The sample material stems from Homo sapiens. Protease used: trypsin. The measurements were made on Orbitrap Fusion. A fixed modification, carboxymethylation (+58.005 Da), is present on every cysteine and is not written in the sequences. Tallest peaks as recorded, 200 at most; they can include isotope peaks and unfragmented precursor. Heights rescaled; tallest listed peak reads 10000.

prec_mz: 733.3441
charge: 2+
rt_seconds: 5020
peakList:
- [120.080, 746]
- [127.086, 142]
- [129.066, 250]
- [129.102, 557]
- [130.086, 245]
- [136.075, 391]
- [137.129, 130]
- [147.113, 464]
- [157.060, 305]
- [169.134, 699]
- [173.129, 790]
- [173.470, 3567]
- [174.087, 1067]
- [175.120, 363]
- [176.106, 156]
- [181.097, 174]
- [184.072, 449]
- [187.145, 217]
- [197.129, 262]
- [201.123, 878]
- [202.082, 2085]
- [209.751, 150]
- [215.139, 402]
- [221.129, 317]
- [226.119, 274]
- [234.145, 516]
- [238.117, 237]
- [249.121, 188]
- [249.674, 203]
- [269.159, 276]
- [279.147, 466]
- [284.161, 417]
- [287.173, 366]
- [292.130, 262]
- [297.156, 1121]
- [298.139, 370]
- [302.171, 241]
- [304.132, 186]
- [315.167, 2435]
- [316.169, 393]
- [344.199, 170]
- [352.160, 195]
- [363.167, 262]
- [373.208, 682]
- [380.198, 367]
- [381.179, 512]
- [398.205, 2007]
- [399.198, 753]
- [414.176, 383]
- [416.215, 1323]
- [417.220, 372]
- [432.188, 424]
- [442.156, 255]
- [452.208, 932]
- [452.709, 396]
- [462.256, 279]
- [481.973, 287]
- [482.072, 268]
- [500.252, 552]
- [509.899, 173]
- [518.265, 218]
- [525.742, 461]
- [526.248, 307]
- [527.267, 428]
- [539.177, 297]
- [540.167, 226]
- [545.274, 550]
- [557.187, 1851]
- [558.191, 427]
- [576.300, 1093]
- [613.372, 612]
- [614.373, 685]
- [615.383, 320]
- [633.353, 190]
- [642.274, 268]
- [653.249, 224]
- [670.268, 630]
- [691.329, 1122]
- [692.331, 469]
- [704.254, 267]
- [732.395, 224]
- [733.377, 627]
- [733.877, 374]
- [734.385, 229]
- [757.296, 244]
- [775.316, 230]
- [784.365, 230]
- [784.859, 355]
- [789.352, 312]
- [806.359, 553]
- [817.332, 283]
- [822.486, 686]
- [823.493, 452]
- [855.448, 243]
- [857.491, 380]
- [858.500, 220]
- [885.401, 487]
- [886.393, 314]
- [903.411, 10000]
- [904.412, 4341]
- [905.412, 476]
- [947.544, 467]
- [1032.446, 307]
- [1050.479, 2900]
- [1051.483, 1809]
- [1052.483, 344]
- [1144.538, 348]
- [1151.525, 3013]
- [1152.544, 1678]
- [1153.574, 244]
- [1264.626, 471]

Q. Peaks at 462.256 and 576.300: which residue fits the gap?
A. A residue mass of 114.043, that of asparagine (N), matches the observed gap of 114.044.

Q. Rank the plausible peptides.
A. NSLTFPDDNDISK
Estimated confidence: 99%
Alternatives: none close

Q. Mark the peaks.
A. 903.411: y8; 904.412: y8 M+1; 1151.525: y10; 1050.479: y9; 315.167: b3; 202.082: b2; 398.205: b4-18; 557.187: int(PDDND); 1051.483: y9 M+1; 416.215: b4; 691.329: y6; 297.156: b3-18; 576.300: y5; 174.087: a2; 452.208: y8^2; 201.123: int(SL); 173.129: int(SL-28); 120.080: Imm-F; 670.268: int(PDDNDI); 129.102: y1-18; 806.359: y7; 545.274: b5-18; 234.145: y2; 885.401: y8-18; 905.412: y8 M+2; 692.331: y6 M+1; 147.113: y1; 525.742: y9^2; 184.072: b2-18; 558.191: int(PDDND) M+1; 284.161: int(SLT-18); 215.139: int(LT); 452.709: y8^2 M+1; 316.169: b3 M+1; 417.220: b4 M+1; 298.139: b3-17; 287.173: a3; 1052.483: y9 M+2; 886.393: y8-17; 526.248: y9^2 M+1; 462.256: y4; 197.129: int(LT-18); 442.156: int(PDDN); 130.086: y1-17; 302.171: int(SLT); 187.145: int(LT-28)

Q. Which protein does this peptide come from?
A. Rho-associated protein kinase 1 (ROCK1, Q13464), residues 295 to 307.

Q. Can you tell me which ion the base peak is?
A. m/z 903.411 is identified as y8, representing the last 8 residues (PDDNDISK), charge 1+.

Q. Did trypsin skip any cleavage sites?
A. No.